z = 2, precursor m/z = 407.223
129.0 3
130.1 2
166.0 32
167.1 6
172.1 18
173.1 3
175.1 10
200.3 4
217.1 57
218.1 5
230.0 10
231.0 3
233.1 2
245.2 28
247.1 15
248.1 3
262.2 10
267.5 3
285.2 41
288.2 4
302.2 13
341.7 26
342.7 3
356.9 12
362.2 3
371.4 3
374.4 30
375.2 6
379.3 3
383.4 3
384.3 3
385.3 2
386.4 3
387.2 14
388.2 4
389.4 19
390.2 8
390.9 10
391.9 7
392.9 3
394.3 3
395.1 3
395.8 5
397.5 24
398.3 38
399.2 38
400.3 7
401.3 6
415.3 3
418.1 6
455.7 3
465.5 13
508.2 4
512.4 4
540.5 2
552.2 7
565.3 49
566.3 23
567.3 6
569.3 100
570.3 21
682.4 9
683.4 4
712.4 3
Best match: MLGIHSR
Assignment confidence: almost certain
Modified residues: none; Formula: C34H60N12O9S; Matched intensity: 52%; Cleavages seen: 6 of 6; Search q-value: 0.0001; Source protein: Probable eukaryotic initiation factor 4A (Tb11.01.0610, Q384E1); Measured neutral mass: 812.431 Da; Residues the ladder does not order: none
Peak identities:
175.1,y1
217.1,a2
245.2,b2
262.2,y2
285.2,y5++
302.2,b3
341.7,y6++
387.2,a4
398.3,p-H2O++
399.2,y3
400.3,y3 13C
415.3,b4
512.4,y4
569.3,y5
570.3,y5 13C
682.4,y6
683.4,y6 13C

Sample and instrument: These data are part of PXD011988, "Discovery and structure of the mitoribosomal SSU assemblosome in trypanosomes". Taxon: Trypanosoma brucei brucei TREU927. Conditions of this sample: strain: TREU927; material: affinity-purified mitoribosomal small subunit assembly intermediate. The proteins underwent trypsin digestion. Data acquired on LTQ Orbitrap Elite. Fragment tolerance: 0.5 m/z.